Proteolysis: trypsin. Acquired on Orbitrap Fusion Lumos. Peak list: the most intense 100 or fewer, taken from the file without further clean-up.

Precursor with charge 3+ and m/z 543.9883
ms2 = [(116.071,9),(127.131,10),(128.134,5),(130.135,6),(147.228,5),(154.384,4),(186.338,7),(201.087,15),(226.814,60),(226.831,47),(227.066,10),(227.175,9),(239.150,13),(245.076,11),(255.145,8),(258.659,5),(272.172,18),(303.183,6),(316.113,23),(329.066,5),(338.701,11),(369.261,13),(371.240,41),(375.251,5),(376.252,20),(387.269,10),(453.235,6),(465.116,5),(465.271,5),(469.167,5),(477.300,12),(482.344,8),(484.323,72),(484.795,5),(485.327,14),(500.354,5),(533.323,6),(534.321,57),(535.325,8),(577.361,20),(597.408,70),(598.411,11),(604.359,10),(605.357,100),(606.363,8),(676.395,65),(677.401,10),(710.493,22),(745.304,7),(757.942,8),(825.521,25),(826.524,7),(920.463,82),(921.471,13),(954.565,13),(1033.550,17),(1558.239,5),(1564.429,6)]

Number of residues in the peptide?
It has 13 residues.

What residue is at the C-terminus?
Proline (P)

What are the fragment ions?
116.071 (y1), 272.172 (y2), 371.240 (y3), 484.323 (y4), 597.408 (y5), 710.493 (y6), 825.521 (y7), 954.565 (y8), 376.252 (b1), 477.300 (b2), 534.321 (b3), 605.357 (b4), 676.395 (b5), 920.463 (b7), 1033.550 (b8), 757.942 (b12^2), 255.145 (y2-17), 577.361 (a4), 201.087 (int. AE), 227.066 (int. ED-18), 227.175 (int. LL), 245.076 (int. ED), 316.113 (int. AED), 369.261 (int. IVR), 482.344 (int. LIVR), 127.131 (reporter), 128.134 (reporter), 130.135 (reporter), 485.327 (y4 iso1), 535.325 (b3 iso1), 598.411 (y5 iso1), 606.363 (b4 iso1), 677.401 (b5 iso1), 826.524 (y7 iso1), 921.471 (b7 iso1)

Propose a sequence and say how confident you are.
[TMTpro]-ATGAAEDLLIVRP
Estimated probability: 99%

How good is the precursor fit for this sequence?
Calculated m/z 543.9880 implies an error of +0.5 ppm.

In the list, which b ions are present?
b1, b2, b3, b4, b5, b7, b8 and b12.

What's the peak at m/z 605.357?
The signal at m/z 605.357 is annotated b4: the first 4 residues (ATGA), charge 1+.

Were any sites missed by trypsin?
Missed sites: 0.